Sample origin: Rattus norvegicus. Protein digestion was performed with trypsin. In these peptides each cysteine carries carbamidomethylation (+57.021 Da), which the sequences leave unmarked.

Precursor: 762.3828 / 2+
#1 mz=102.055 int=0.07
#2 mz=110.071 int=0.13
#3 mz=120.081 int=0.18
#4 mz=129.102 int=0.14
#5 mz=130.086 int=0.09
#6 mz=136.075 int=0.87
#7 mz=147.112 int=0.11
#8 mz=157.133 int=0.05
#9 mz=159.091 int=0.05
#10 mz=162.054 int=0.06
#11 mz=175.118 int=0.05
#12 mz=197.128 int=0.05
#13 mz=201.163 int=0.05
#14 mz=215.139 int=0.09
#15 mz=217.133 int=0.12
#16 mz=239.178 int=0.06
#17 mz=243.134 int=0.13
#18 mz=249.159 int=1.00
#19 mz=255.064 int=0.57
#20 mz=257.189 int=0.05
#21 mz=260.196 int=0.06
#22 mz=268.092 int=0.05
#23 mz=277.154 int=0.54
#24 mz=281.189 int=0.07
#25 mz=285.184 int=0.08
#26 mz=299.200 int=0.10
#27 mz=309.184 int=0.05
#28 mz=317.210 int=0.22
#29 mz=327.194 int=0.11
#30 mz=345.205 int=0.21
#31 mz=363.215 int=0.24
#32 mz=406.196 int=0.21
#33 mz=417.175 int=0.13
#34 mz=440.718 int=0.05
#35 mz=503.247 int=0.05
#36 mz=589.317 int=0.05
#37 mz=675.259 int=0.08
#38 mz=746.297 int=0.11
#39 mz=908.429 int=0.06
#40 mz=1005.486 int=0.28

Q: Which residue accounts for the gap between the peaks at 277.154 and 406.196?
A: Gap 129.042: glutamate (E), residue mass 129.043.

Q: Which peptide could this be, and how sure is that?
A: YIELPFGDEEALK - 0.99

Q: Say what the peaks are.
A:
* 102.055 = immonium E
* 120.081 = immonium F
* 129.102 = y1-H2O
* 130.086 = y1-NH3
* 136.075 = immonium Y
* 147.112 = y1
* 215.139 = int IE-CO
* 243.134 = int IE
* 249.159 = a2
* 260.196 = y2
* 277.154 = b2
* 406.196 = b3
* 417.175 = int PFGD
* 503.247 = y9++
* 589.317 = y5
* 675.259 = int PFGDEE
* 908.429 = y8
* 1005.486 = y9

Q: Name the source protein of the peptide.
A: Cathepsin S (Ctss, Q02765), residues 225 to 237.

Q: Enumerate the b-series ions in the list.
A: b2 and b3.

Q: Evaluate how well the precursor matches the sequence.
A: Calculation gives m/z 762.3850, hence an error of -2.9 ppm.

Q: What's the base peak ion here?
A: The ion a2 gives the peak at m/z 249.159; it corresponds to the first 2 residues (YI), charge 1+, minus CO.